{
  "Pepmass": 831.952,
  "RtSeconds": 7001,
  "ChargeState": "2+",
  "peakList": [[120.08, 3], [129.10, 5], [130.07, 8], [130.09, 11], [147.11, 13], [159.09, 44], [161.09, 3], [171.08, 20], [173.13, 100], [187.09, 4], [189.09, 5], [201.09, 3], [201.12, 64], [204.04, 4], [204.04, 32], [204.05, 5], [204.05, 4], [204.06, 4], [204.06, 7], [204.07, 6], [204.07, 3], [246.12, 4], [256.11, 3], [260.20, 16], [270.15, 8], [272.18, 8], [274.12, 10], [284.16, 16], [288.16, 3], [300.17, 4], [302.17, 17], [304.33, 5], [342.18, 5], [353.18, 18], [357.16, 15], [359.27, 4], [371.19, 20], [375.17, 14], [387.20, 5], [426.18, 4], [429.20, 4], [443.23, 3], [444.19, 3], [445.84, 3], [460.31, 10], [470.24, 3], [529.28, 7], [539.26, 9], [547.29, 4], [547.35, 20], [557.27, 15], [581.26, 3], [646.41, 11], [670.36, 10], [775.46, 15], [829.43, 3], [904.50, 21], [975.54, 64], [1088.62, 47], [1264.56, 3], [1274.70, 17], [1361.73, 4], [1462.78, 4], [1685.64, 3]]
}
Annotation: 129.10 (y1-H2O) | 130.09 (y1-NH3) | 147.11 (y1) | 159.09 (imm. W) | 161.09 (TS-CO internal) | 171.08 (TS-H2O internal) | 173.13 (a2) | 189.09 (TS internal) | 201.09 (AE internal) | 201.12 (b2) | 246.12 (SW-CO internal) | 256.11 (SW-H2O internal) | 260.20 (y2) | 270.15 (VST-H2O internal) | 272.18 (WL-CO internal) | 274.12 (SW internal) | 284.16 (b3-H2O) | 288.16 (VST internal) | 300.17 (WL internal) | 302.17 (b3) | 357.16 (TSW-H2O internal) | 359.27 (y3) | 371.19 (b4-H2O) | 375.17 (TSW internal) | 387.20 (SWL internal) | 429.20 (AEEV internal) | 460.31 (y4) | 547.35 (y5) | 557.27 (b5-H2O) | 646.41 (y6) | 670.36 (b6-H2O) | 775.46 (y7) | 904.50 (y8) | 975.54 (y9) | 1088.62 (y10) | 1274.70 (y11) | 1361.73 (y12) | 1462.78 (y13)
Likeliest peptide: SITSWLAEEVSTVIK 0.99
Modified residues: none
Chemical formula: C75H123N17O25
Calculated mass: 1661.8876 Da
Intensity explained: 81%
Backbone bonds with an ion: 13 of 14
Measured neutral mass: 1661.889 Da
Order not shown by the fragments: S1-I2

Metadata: Digestion protease: trypsin. Acquisition was done on Q Exactive.